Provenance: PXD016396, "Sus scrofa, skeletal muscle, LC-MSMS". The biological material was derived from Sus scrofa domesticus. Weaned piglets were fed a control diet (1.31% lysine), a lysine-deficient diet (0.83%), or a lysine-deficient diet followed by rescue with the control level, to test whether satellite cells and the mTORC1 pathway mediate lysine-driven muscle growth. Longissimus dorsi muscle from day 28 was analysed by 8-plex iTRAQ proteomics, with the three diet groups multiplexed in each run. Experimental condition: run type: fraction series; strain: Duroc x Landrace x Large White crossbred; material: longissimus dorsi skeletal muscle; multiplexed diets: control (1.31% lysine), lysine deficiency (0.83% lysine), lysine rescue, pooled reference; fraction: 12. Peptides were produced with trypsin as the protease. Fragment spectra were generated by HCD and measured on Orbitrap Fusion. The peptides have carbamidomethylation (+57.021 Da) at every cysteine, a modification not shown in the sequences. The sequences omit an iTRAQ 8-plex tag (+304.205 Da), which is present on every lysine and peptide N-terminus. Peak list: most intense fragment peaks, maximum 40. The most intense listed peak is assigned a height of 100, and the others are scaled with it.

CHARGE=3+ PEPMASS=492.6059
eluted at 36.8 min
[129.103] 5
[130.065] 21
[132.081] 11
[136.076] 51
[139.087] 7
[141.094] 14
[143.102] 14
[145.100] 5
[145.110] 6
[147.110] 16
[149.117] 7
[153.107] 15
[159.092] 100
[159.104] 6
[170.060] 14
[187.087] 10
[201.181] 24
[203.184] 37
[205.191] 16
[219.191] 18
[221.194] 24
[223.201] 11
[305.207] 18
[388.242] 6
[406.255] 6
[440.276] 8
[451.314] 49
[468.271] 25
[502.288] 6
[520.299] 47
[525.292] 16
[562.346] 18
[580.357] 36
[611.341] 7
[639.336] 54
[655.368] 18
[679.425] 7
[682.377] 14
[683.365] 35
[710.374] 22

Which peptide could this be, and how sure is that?
YGNAWEK
Confidence in the match: 99%

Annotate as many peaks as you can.
immonium Y (136.076), immonium W (159.092), intact tag (305.207), a1 (440.276), y1 (451.314), b1 (468.271), b2 (525.292), y2-H2O (562.346), y2 (580.357), a3 (611.341), b3 (639.336), a4 (682.377), b4 (710.374)